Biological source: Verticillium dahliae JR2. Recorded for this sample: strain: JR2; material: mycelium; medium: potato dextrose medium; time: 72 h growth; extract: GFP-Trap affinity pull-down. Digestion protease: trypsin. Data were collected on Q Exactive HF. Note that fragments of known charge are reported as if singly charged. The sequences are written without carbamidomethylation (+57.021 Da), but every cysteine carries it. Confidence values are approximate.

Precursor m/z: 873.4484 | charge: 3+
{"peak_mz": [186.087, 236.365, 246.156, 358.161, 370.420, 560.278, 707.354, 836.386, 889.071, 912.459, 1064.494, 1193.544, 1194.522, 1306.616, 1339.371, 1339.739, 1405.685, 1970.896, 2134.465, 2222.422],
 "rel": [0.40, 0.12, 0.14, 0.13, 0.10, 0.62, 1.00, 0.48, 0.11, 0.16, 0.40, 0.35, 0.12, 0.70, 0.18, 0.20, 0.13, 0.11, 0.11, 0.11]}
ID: GQLTNVEGLLSTVIEDLEFGQEAR [highly likely, 90%]
Mods: none
Formula: C113H184N30O41
Calculated mass: 2617.3235 Da
Error: -0.1 ppm
Intensity explained: 77%
Order not fixed by the main ion series: G1-Q2, L3-T12, D16-L17, G20-E22, A23-R24
Fragment matches:
ion	m/z
y(6)	707.354
y(11)	1306.616
y(5)	560.278
y(7)	836.386
b(2)	186.087
y(9)	1064.494
y(10)	1193.544
y(2)	246.156
int(IED)	358.161
y(12)	1405.685